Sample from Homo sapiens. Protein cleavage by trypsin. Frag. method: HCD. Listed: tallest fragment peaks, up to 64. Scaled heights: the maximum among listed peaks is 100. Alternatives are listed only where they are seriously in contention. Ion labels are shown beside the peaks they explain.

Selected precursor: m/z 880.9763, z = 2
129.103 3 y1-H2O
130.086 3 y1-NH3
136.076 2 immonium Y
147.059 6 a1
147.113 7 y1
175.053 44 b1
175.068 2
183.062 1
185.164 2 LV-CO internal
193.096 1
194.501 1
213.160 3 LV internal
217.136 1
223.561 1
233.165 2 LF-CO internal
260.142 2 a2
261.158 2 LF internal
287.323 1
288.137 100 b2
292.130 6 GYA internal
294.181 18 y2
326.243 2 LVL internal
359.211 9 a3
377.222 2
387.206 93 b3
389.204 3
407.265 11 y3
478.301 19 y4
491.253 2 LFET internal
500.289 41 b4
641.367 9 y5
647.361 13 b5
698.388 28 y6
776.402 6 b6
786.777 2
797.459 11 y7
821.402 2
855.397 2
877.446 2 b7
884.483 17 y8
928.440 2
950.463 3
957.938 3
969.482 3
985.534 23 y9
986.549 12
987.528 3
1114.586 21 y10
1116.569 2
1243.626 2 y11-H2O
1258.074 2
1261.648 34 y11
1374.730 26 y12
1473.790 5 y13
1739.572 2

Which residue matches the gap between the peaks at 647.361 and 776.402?
Difference 129.041, in line with glutamate (E) (residue mass 129.043).

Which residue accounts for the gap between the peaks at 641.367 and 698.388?
Between the peaks lies a gap of 57.021, matching glycine (G), for which the residue mass is 57.021.

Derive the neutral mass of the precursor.
1759.938 Da, which is the difference m/z − 1.00728 multiplied by 2.

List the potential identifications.
* (+43.01)-MLVLFETSVGYAIFK (strong)

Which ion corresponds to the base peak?
m/z 288.137 corresponds to b2, i.e. the first 2 residues (ML), charge 1+.

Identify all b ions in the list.
b1, b2, b3, b4, b5, b6 and b7.

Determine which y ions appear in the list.
y1, y2, y3, y4, y5, y6, y7, y8, y9, y10, y11, y12 and y13.